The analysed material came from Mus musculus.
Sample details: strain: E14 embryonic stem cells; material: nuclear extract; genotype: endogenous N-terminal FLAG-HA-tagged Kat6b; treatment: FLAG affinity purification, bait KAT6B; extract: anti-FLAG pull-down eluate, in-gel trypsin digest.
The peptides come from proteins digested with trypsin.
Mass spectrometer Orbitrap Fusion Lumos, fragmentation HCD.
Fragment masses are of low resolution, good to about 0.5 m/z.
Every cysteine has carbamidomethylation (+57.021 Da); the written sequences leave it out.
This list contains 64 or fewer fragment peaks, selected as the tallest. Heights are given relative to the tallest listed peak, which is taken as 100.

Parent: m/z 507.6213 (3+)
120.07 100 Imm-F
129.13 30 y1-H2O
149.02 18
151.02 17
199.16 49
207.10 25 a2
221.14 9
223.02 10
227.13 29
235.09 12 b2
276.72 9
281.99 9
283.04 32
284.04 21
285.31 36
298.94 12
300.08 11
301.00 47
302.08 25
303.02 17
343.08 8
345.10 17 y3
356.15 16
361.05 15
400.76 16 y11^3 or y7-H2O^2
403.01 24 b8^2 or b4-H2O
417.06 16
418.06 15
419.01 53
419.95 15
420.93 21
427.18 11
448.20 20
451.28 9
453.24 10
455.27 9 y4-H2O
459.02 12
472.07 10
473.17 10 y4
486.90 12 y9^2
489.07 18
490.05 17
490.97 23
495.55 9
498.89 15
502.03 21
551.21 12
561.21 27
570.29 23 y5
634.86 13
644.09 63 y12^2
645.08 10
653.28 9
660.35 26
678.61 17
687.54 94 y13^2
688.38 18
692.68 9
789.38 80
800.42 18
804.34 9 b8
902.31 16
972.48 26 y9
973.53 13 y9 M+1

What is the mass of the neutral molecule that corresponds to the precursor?
First m/z − 1.00728, then × 3: 1519.842 Da.

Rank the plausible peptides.
1. FSSVKPGTFPKPTK (prob. 0.99)

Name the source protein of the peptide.
Histone acetyltransferase KAT6B (Kat6b, Q8BRB7), residues 80 to 93.